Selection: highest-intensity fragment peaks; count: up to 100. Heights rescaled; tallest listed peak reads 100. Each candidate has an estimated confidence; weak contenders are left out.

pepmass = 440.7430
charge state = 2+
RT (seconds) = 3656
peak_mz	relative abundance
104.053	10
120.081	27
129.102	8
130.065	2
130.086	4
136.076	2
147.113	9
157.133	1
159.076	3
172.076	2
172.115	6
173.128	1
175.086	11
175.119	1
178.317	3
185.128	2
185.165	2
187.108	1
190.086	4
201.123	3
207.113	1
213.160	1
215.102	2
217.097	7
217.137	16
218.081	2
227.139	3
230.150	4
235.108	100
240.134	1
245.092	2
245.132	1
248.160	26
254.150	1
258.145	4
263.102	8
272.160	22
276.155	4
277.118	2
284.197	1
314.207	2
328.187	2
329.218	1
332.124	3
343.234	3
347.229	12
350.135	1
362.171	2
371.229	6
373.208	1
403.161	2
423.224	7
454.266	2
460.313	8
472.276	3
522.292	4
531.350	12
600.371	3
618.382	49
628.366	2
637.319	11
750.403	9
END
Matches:
* DFSALVTK [99%]
Molecular formula: C40H65N9O13 | Theoretical neutral mass: 879.4702 Da | Explained intensity: 71% | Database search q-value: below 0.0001 | Order not shown by the fragments: D1-F2
Peak identities: a2 (235.108) | y6 (618.382) | immonium F (120.081) | y2 (248.160) | SAL internal (272.160) | y3 (347.229) | y5 (531.350) | y1 (147.113) | b2 (263.102) | y4 (460.313) | y1-H2O (129.102) | SALV internal (371.229) | y2-H2O (230.150) | y1-NH3 (130.086) | b3-H2O (332.124) | y6-H2O (600.371) | VT internal (201.123) | SA internal (159.076) | b2-H2O (245.092) | AL internal (185.128) | b4-H2O (403.161) | LVT internal (314.207) | LV-CO internal (185.165) | LV internal (213.160) | b3 (350.135) | ALV internal (284.197) | VT-CO internal (173.128) | y3-H2O (329.218) | SAL-H2O internal (254.150) | AL-CO internal (157.133)
Looks chimeric with: MLDVFEK/2 at m/z 441.23, with b2 (245.132) | y2 (276.155) | y3 (423.224) | y4 (522.292) | y5 (637.319) | y6 (750.403)

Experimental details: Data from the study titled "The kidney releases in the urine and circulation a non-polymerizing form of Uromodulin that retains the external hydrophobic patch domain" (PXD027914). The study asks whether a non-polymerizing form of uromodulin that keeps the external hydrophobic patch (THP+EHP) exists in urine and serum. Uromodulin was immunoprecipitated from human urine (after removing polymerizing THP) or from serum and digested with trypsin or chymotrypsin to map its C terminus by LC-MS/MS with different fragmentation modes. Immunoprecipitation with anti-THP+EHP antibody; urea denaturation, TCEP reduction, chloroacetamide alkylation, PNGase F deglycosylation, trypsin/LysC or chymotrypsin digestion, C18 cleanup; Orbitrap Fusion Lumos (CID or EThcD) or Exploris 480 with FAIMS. Sample conditions: organism: Homo sapiens; method: Orbitrap Fusion Lumos, trypsin digest, EThcD. Cleaved with trypsin. For these spectra the fragmentation method was HCD.